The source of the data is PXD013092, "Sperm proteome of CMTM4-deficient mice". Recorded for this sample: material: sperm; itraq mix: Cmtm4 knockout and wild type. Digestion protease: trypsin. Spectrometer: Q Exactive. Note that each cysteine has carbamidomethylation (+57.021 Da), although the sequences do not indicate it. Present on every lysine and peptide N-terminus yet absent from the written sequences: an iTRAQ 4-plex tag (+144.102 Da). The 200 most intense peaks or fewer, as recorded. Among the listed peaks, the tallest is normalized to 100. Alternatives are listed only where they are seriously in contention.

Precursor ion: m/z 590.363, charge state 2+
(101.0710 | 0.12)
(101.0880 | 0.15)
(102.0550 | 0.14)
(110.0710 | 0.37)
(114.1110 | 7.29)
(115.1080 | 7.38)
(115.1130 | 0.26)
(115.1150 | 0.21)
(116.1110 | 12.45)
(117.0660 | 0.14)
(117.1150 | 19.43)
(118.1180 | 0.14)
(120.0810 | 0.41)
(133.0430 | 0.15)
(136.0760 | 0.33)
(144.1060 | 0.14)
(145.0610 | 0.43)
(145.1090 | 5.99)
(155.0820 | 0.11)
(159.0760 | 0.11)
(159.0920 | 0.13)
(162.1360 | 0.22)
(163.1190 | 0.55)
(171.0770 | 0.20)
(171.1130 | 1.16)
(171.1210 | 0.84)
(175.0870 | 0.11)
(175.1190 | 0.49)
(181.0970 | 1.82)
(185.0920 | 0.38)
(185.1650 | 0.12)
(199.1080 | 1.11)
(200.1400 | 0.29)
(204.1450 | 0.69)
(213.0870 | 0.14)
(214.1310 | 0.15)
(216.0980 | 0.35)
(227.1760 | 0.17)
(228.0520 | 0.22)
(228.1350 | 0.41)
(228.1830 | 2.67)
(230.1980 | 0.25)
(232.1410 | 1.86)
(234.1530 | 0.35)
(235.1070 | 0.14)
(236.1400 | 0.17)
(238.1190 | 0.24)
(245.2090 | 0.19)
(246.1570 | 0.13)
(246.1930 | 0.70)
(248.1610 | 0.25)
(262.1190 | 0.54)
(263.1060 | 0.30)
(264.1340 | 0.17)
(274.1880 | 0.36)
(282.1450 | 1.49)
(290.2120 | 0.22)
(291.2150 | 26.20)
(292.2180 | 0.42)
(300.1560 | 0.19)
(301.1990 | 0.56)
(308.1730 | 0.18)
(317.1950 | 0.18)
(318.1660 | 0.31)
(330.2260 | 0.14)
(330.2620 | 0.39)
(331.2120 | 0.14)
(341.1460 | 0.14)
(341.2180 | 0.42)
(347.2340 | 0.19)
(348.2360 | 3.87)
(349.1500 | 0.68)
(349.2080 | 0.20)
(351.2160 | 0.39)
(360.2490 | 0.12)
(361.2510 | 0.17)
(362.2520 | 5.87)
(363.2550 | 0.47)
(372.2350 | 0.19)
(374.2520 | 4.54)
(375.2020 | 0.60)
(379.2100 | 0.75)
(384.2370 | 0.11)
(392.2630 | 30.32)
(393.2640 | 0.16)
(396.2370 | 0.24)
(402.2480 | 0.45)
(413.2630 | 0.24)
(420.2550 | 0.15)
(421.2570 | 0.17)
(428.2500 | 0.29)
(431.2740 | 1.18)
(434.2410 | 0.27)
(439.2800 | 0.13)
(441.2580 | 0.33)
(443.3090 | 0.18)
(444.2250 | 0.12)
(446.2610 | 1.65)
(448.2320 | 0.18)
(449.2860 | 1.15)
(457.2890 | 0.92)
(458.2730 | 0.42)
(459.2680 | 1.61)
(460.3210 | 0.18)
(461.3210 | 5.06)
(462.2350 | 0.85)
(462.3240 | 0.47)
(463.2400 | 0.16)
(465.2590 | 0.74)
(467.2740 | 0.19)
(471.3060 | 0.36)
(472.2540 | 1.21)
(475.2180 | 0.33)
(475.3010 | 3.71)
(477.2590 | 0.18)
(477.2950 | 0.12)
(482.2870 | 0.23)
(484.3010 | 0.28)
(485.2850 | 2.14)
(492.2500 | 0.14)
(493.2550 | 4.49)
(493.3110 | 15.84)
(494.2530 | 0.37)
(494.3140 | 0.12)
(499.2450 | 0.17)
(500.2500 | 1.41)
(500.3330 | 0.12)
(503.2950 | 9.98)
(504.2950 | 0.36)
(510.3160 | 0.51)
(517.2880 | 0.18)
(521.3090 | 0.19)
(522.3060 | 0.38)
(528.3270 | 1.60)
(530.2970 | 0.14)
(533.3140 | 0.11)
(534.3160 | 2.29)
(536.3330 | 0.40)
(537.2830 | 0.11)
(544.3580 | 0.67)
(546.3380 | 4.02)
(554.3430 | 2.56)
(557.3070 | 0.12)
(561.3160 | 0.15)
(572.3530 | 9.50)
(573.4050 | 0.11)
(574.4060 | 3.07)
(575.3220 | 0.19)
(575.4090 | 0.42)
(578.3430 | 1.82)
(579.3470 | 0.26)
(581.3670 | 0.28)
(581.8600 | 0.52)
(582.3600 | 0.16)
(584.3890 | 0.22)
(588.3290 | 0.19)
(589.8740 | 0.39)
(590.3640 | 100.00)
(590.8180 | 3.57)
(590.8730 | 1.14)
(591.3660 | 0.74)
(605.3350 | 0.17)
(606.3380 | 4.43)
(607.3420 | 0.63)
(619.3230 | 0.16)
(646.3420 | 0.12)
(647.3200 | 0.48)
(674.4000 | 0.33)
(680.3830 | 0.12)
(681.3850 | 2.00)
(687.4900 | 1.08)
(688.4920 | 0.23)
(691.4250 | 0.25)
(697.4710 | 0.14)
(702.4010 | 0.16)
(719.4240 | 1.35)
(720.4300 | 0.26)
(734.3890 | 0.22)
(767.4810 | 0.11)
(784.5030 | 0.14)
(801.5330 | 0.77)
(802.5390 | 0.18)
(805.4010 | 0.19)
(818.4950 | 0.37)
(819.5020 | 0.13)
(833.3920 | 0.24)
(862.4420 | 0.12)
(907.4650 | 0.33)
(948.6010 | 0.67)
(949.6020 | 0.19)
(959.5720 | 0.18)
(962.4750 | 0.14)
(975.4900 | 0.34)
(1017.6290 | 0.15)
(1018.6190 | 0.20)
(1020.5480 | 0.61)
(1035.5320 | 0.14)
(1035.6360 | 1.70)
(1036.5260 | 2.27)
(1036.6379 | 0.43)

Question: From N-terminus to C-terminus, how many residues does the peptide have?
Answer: 8 residues.

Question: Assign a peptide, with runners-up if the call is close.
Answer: SFNLIVAK
Conf.: probable

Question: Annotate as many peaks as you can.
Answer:
291.22	y1
117.12	reporter ion
116.11	reporter ion
115.11	reporter ion
114.11	reporter ion
145.11	cleaved tag
362.25	y2
461.32	y3
493.26	b3
606.34	b4
574.41	y4
232.14	b1
578.34	a4
719.42	b5
687.49	y5
801.53	y6
379.21	b2
465.26	a3
204.15	a1
948.60	y7
607.34	b4 iso1
375.20	internal-FNL
581.86	prec-17^2
462.32	y3 iso1
363.26	y2 iso1
341.22	internal-NLI
575.41	y4 iso1
292.22	y1 iso1
120.08	F immonium
351.22	a2
818.50	b6
274.19	y1-17
581.37	prec-18^2
579.35	a4 iso1
720.43	b5 iso1
115.11	reporter ion
691.43	a5
688.49	y5 iso1
115.12	reporter ion
949.60	y7 iso1
588.33	b4-18
802.54	y6 iso1
443.31	y3-18
582.36	prec-17^2 iso1
702.40	b5-17
118.12	reporter ion iso1
784.50	y6-17
819.50	b6 iso1

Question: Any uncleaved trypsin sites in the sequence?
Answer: No missed sites.

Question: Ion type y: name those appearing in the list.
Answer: y1, y2, y3, y4, y5, y6 and y7.

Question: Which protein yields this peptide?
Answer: Carnitine O-palmitoyltransferase 2, mitochondrial (Cpt2, P52825), residues 355 to 362.